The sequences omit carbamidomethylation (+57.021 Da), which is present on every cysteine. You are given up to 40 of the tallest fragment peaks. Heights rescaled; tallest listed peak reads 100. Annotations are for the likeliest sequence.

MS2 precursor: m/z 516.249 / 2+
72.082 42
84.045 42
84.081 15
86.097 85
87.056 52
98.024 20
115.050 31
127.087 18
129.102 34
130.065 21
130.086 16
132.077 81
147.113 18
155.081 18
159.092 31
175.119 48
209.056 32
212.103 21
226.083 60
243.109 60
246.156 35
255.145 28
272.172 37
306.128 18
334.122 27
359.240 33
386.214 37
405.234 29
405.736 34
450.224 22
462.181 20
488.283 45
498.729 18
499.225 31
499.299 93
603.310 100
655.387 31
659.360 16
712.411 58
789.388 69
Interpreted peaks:
  603.310 y5
  86.097 Imm-L/I
  789.388 y6
  226.083 b2-NH3
  243.109 b2
  87.056 a1
  175.119 y1
  488.283 y4
  84.045 Imm-E-H2O
  246.156 y2
  359.240 y3
  159.092 Imm-W
  450.224 y7-H2O++
Putative IDs:
  NQWDEIAR | secure, 99%
Mods: none
Theoretical neutral mass: 1030.4832 Da
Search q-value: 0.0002
Order not shown by the fragments: N1-Q2
Further peaks fit a co-eluting peptide: M(ox)WQQSGPGGVINPR/3 at m/z 514.92, with y2 272.172, b2 334.122, y3 386.214, b3 462.181, y4 499.299, y6 655.387, y7 712.411

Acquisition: Protease for the digest: trypsin.